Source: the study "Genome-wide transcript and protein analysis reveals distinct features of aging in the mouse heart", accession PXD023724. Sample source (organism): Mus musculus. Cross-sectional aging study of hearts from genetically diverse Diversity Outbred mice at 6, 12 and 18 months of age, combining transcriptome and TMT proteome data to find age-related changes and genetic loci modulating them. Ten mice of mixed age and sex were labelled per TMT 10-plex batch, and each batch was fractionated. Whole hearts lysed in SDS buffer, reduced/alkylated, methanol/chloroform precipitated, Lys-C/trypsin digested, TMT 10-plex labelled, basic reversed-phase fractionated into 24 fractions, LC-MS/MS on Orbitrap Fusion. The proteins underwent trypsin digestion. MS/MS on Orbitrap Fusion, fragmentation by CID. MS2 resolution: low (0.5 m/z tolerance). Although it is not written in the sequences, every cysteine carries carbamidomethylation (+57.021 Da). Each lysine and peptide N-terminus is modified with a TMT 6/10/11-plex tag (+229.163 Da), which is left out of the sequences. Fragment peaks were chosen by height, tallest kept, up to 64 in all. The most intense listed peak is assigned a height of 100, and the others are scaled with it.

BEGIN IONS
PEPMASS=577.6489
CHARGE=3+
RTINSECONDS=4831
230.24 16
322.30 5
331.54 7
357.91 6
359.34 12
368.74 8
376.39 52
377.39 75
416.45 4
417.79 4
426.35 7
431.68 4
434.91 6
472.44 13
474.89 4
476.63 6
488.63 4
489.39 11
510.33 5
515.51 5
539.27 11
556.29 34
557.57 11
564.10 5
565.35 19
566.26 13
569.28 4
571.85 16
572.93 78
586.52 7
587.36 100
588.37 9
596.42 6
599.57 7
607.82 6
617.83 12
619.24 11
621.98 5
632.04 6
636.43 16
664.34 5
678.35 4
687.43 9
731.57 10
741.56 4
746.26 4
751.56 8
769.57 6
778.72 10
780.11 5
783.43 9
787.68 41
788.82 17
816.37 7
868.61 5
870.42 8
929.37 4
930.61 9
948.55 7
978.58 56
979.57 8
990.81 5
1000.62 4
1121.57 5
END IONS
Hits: {"ELDLYDNQIK with a sodium ion in place of a proton (+21.982 Da) (unlocalised)": "90%"}
Organism: Mus musculus
Marked peaks: 359.34 -> b1, 376.39 -> y1, 434.91 -> y5^2, 472.44 -> b2, 489.39 -> y2, 571.85 -> parent-H2O^3, 572.93 -> y7^2, 587.36 -> b3, 588.37 -> b3 M+1, 599.57 -> y3-H2O, 731.57 -> y4, 868.61 -> y5, 1000.62 -> b6